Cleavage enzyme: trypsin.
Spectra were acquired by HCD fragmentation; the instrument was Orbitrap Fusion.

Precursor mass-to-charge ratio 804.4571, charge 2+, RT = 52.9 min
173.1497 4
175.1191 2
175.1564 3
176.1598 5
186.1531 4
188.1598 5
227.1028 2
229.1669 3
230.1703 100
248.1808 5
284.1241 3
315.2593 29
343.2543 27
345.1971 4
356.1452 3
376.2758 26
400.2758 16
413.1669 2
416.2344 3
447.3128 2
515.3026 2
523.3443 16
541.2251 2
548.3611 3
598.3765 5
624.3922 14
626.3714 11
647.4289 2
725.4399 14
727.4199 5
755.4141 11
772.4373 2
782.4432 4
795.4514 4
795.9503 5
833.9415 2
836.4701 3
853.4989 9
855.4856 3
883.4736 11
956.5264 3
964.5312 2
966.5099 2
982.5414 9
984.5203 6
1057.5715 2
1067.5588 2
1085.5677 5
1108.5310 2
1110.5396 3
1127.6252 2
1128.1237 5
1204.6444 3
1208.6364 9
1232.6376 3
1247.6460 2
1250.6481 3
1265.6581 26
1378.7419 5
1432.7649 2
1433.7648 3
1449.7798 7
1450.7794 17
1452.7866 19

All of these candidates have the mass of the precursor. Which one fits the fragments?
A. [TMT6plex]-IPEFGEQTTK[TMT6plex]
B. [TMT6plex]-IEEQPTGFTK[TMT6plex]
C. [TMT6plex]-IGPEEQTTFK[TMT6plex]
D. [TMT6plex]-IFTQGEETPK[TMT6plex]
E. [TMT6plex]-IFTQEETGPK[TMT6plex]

Candidate C: [TMT6plex]-IGPEEQTTFK[TMT6plex]. Matches among the b and y ions: 4 for A, 6 for B, 16 for C, 4 for D and 4 for E.

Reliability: near certain, 99%
Fragment annotation: {"y1": 376.2758, "y2": 523.3443, "y3": 624.3922, "y4": 725.4399, "y5": 853.4989, "y6": 982.5414, "y8": 1208.6364, "y9": 1265.6581, "b1": 343.2543, "b2": 400.2758, "b4": 626.3714, "b5": 755.4141, "b6": 883.4736, "b7": 984.5203, "b8": 1085.5677, "b9": 1232.6376, "y5-NH3": 836.4701, "y6-H2O": 964.5312, "y9-H2O": 1247.6460, "b7-H2O": 966.5099, "b8-H2O": 1067.5588, "a1": 315.2593, "a4": 598.3765, "a5": 727.4199, "a7": 956.5264, "a8": 1057.5715, "a9": 1204.6444, "precursor-H2O++": 795.4514, "precursor-NH3++": 795.9503, "internal-PE": 227.1028, "internal-GPE": 284.1241, "internal-PEE": 356.1452, "internal-GPEE": 413.1669, "cleaved tag": 230.1703}